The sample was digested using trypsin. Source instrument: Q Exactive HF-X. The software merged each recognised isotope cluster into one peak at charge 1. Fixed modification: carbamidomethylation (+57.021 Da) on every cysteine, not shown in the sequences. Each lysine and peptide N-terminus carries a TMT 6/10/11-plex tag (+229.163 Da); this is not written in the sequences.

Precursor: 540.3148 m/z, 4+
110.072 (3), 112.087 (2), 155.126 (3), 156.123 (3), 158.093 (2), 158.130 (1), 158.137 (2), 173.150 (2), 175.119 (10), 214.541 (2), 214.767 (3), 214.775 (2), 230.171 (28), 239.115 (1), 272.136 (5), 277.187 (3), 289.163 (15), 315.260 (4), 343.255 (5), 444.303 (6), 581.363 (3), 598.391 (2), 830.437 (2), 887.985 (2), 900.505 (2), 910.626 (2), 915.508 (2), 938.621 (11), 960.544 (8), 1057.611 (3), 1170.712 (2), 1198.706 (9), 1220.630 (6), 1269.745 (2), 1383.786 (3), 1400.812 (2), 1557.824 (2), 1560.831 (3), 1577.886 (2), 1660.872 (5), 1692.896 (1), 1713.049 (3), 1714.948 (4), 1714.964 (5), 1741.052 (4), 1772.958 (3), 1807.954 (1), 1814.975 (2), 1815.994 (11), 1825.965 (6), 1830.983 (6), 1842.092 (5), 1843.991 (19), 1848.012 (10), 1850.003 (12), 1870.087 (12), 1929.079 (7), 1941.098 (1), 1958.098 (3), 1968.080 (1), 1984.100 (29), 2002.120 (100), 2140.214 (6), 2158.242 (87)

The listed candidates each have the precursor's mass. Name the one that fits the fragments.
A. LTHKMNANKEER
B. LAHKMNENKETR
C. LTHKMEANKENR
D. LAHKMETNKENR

(C)
Looking at matched b and y ions, we get 10 for A, 4 for B, 16 for C and 9 for D.

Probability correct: 0.99
Assignments: 110.072 (immonium H), 112.087 (immonium R-NH3), 158.093 (y1-NH3), 175.119 (y1), 230.171 (intact tag), 272.136 (y2-NH3), 289.163 (y2), 315.260 (a1), 343.255 (b1), 444.303 (b2), 581.363 (b3), 910.626 (a4), 938.621 (b4), 960.544 (y6), 1170.712 (a6), 1198.706 (b6), 1220.630 (y8), 1269.745 (b7), 1383.786 (b8), 1577.886 (y9), 1713.049 (a9), 1714.948 (y10), 1741.052 (b9), 1815.994 (y11), 1842.092 (a10), 1870.087 (b10), 2158.242 (p)